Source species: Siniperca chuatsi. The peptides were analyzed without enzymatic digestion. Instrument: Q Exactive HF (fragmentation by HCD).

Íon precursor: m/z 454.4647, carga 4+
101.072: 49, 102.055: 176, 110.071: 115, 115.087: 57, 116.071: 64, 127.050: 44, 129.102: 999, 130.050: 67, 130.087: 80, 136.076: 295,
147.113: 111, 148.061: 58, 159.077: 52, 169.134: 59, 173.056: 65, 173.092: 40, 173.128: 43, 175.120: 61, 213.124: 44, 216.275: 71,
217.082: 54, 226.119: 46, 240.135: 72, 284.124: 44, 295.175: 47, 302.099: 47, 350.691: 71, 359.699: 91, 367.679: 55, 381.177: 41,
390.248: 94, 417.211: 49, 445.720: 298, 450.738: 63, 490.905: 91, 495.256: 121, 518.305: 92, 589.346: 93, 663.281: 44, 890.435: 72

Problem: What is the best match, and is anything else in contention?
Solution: M[+15.9949]GQKDSYVGDEAQSKR
Est. probability: 99%

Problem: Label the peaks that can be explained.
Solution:
445.720 → y8 2+
136.076 → imm Y
102.055 → imm E
495.256 → y9 2+
390.248 → y3
589.346 → y5
518.305 → y4
359.699 → y6 2+
890.435 → y8
240.135 → y6 3+
350.691 → y6-H2O 2+
175.120 → y1
417.211 → y7 2+
101.072 → imm Q
302.099 → int. GDE
295.175 → y5 2+
663.281 → b6

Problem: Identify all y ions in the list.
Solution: y1, y3, y4, y5, y6, y7, y8 and y9.